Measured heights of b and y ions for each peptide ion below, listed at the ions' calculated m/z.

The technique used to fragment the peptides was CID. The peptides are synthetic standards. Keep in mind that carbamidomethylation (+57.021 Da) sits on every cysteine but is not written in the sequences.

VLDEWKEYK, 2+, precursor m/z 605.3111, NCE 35
213.1598	12	b2
310.1761	60	y2
328.1867	11	b3
377.2001	1	y5++
439.2187	9	y3
441.7214	4	y6++
457.2293	6	b4
499.2349	59	y7++
555.7769	60	y8++
567.3137	13	y4
643.3086	7	b5
753.3930	28	y5
771.4036	7	b6
882.4356	37	y6
900.4462	87	b7
997.4625	100	y7
1063.5095	17	b8
1110.5466	7	y8

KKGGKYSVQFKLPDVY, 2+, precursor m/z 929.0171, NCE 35
371.2401	1	b4
493.2293	19	y4
499.3351	3	b5
606.3134	7	y5
626.3641	2	b11++
662.3984	2	b6
679.8531	1	y11++
682.9061	13	b12++
731.4324	4	b13++
734.4083	5	y6
743.9006	1	y12++
749.4304	3	b7
772.4114	2	y13++
788.9459	25	b14++
800.9221	3	y14++
838.4802	100	b15++
848.4988	9	b8
864.9696	31	y15++
881.4767	5	y7
976.5574	6	b9
1009.5353	3	y8
1108.6038	4	y9
1123.6259	8	b10
1195.6357	5	y10
1251.7208	15	b11
1358.6991	3	y11
1364.8049	39	b12
1600.8369	5	y14

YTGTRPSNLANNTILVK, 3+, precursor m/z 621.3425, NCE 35
265.1183	6	b2
359.2653	1	y3
401.2451	1	y7++
436.7636	2	y8++
439.2118	1	b8++
472.3493	2	y4
495.7538	12	b9++
531.2723	16	b10++
573.3970	2	y5
579.2885	3	b5
588.2938	4	b11++
642.3695	2	y12++
645.3153	2	b12++
687.4399	5	y6
695.8391	2	b13++
720.4201	1	y13++
752.3812	2	b14++
770.9439	1	y14++
799.4547	100	y15++
801.4828	24	y7
808.9232	3	b15++
849.9785	15	y16++
858.4574	8	b16++
872.5200	10	y8
877.4163	2	b8
990.5003	2	b9
1061.5375	1	b10

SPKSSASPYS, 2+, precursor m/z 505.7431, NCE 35
269.1132	3	y2
313.1870	3	b3
366.1660	57	y3
371.6901	41	b8++
400.2191	2	b4
453.1980	100	y4
462.2271	3	y9++
487.2511	19	b5
558.2882	14	b6
645.3203	67	b7
698.2991	3	y7
742.3730	3	b8
826.3941	1	y8
905.4363	4	b9